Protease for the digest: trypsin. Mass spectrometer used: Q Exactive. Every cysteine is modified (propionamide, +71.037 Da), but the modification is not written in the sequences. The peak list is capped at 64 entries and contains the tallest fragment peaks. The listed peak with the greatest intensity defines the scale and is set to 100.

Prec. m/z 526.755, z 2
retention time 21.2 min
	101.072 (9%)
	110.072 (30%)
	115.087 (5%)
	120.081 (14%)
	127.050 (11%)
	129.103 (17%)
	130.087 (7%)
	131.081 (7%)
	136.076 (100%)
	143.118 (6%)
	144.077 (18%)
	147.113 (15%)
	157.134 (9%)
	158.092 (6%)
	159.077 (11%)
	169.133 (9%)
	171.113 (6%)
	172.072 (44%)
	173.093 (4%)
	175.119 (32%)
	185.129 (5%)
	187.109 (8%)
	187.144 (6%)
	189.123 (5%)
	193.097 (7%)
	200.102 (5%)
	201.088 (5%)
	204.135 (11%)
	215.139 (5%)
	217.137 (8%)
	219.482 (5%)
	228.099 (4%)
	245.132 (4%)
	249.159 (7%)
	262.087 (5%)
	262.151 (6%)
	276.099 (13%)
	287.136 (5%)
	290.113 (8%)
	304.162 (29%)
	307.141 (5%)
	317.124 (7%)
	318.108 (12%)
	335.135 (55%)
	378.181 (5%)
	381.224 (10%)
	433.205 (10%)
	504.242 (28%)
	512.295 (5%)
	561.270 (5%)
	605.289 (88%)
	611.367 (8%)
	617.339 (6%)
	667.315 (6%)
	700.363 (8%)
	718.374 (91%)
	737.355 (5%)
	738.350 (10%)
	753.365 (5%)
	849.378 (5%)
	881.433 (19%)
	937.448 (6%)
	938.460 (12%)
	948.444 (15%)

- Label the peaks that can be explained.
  {"y1": 175.12, "y2": 304.16, "y3": 433.21, "y4": 504.24, "y5": 605.29, "y6": 718.37, "y7": 881.43, "y8": 938.46, "b2": 172.07, "b3": 335.14, "y1-NH3": 158.09, "y2-NH3": 287.14, "y6-H2O": 700.36, "b3-H2O": 317.12, "b3-NH3": 318.11, "a2": 144.08, "a3": 307.14, "int. TA": 173.09, "int. LT-CO": 187.14, "int. AE": 201.09, "int. LT": 215.14, "immonium Y": 136.08}

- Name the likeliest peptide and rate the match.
  NGYLTAEER
Assignment confidence: 99%

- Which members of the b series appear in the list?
  b2 and b3.

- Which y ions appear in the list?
  y1, y2, y3, y4, y5, y6, y7 and y8.

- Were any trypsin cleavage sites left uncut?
  None.

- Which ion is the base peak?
  The ion observed at m/z 136.076 is immonium Y. It represents the immonium ion of tyrosine.